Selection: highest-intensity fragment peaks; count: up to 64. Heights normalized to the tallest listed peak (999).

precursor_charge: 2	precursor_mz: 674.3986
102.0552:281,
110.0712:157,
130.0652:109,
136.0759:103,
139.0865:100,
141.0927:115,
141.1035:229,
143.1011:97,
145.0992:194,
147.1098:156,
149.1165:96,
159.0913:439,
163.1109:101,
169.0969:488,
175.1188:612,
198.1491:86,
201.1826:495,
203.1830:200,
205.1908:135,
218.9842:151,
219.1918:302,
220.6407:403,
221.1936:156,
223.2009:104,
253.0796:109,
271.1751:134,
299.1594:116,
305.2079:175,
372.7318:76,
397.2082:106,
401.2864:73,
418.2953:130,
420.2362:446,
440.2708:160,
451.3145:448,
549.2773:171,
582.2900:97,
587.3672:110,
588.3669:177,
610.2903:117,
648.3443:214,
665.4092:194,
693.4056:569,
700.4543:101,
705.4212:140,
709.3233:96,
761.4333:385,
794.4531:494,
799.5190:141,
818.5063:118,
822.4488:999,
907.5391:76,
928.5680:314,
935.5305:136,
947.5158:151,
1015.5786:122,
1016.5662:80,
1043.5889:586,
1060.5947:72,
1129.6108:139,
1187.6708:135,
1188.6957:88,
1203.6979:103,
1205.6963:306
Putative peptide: [iTRAQ8plex]-DEVLWLLR
Confidence: very high
Other possibilities: nothing close
Mods: an iTRAQ 8-plex tag on the N-terminus; Elemental formula: C56[13C]7H102N15[15N]O16; Intensity explained: 27%; Bond coverage: 7 of 7; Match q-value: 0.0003; Observed mass: 1346.783 Da; Order taken from the database: none
Ion assignments:
102.0552:281 "Imm-E",
110.0712:157 "unknown",
130.0652:109 "unknown",
136.0759:103 "unknown",
139.0865:100 "unknown",
141.0927:115 "unknown",
141.1035:229 "unknown",
143.1011:97 "unknown",
145.0992:194 "unknown",
147.1098:156 "unknown",
149.1165:96 "unknown",
159.0913:439 "Imm-W",
163.1109:101 "unknown",
169.0969:488 "unknown",
175.1188:612 "y1",
198.1491:86 "unknown",
201.1826:495 "unknown",
203.1830:200 "unknown",
205.1908:135 "unknown",
218.9842:151 "unknown",
219.1918:302 "unknown",
220.6407:403 "unknown",
221.1936:156 "unknown",
223.2009:104 "unknown",
253.0796:109 "unknown",
271.1751:134 "y2-NH3",
299.1594:116 "unknown",
305.2079:175 "unknown",
372.7318:76 "unknown",
397.2082:106 "unknown",
401.2864:73 "y3",
418.2953:130 "unknown",
420.2362:446 "b1",
440.2708:160 "unknown",
451.3145:448 "unknown",
549.2773:171 "b2",
582.2900:97 "unknown",
587.3672:110 "y4",
588.3669:177 "unknown",
610.2903:117 "unknown",
648.3443:214 "b3",
665.4092:194 "unknown",
693.4056:569 "unknown",
700.4543:101 "y5",
705.4212:140 "unknown",
709.3233:96 "unknown",
761.4333:385 "b4",
794.4531:494 "unknown",
799.5190:141 "y6",
818.5063:118 "unknown",
822.4488:999 "unknown",
907.5391:76 "unknown",
928.5680:314 "y7",
935.5305:136 "unknown",
947.5158:151 "b5",
1015.5786:122 "unknown",
1016.5662:80 "unknown",
1043.5889:586 "unknown",
1060.5947:72 "b6",
1129.6108:139 "unknown",
1187.6708:135 "unknown",
1188.6957:88 "unknown",
1203.6979:103 "unknown",
1205.6963:306 "unknown"

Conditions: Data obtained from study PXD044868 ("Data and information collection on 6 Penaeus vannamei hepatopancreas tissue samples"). Sample source (organism): Penaeus vannamei. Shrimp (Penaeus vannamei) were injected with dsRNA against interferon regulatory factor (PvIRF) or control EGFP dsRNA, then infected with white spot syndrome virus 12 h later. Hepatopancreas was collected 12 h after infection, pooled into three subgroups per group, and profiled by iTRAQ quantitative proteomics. Conditions of this sample: material: hepatopancreas; treatment: white spot syndrome virus infection; time: 12 h post infection. Proteins were cut into peptides with trypsin. Instrument of acquisition: Q Exactive HF.